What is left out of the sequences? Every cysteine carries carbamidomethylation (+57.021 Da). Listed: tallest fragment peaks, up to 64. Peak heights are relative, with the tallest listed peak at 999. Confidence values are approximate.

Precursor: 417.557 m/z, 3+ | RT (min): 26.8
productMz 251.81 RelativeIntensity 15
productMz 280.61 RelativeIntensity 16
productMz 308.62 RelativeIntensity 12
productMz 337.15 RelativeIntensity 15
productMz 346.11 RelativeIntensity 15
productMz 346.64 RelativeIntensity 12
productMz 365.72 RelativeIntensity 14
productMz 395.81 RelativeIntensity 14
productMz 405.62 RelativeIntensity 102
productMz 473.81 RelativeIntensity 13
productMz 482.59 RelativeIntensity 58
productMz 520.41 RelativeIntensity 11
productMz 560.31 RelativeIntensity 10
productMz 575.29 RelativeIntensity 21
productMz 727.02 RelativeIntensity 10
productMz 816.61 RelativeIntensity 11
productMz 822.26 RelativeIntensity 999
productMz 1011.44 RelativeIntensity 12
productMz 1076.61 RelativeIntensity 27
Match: GHPIGATGGSQLR - 0.90
Mods: none; Chemical formula: C52H87N19O17; Bonds covered: 3 of 12; Protein's organism: Desulfonema magnum; Residues whose order the peaks leave open: G1-I4, G5-Q11
Assigned peaks: 405.62 -> b4 | 482.59 -> b11(2+) | 1076.61 -> b12

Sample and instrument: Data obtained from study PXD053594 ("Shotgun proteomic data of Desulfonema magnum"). Derived from Desulfonema magnum str. Montpellier. Recorded for this sample: material: cells; medium: phenylacetate; extract: whole-cell lysate, in-solution tryptic digest (shotgun). Protein cleavage by trypsin. The spectra were recorded on Bruker Daltonics amaZon series. Low-resolution MS/MS; allow 0.5 m/z on fragment masses.